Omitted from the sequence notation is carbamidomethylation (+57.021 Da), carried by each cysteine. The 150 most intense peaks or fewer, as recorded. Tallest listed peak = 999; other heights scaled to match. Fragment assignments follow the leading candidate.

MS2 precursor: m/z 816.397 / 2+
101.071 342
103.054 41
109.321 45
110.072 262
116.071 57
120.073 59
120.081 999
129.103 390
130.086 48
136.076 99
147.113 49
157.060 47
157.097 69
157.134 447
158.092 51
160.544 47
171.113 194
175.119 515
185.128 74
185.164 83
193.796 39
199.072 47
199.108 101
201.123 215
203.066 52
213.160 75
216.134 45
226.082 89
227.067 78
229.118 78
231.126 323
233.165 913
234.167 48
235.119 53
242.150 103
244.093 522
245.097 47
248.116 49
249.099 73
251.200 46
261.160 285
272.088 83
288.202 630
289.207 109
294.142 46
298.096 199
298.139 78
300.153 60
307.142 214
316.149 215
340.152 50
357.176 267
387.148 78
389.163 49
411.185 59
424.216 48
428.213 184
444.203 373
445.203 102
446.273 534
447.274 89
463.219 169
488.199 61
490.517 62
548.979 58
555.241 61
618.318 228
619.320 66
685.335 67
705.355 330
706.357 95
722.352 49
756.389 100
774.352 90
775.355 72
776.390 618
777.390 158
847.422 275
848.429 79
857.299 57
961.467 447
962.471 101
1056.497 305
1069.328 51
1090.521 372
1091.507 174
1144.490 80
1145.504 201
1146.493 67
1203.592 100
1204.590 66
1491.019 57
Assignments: 175.119: y1 +R | 446.273: y4 +ATV | 618.318: y6 +GD | 705.355: y7 +S | 776.390: y8 +A | 847.422: y9 +A | 424.216: y9^2 | 961.467: y10 +N | 1090.521: y11 +E | 1203.592: y12 +L | 185.128: b2 +AL | 428.213: b4 +QD | 158.092: y1-17 | 411.185: b4-17 | 157.134: a2 | 244.093: GDA internal | 357.176: LQD internal | 101.071: imm(Q) | 245.097: GDA internal+i | 447.274: y4+i | 619.320: y6+i | 706.357: y7+i | 777.390: y8+i | 848.429: y9+i | 962.471: y10+i | 1204.590: y12+i
Candidate sequences:
#1 ALQDLENAASGDATVR selected as M+1 - 50%
#2 ALQ(+0.98)DLENAASGDATVR - 40%
Species: Homo sapiens

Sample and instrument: Taxon: Homo sapiens. Sample details: strain: primary human umbilical vein endothelial cells (HUVEC); material: cells; extract: nuclear protein fraction; treatment: untreated control; method: Q Exactive, data-dependent label-free. The peptides result from digestion with trypsin. Fragmentation used: HCD.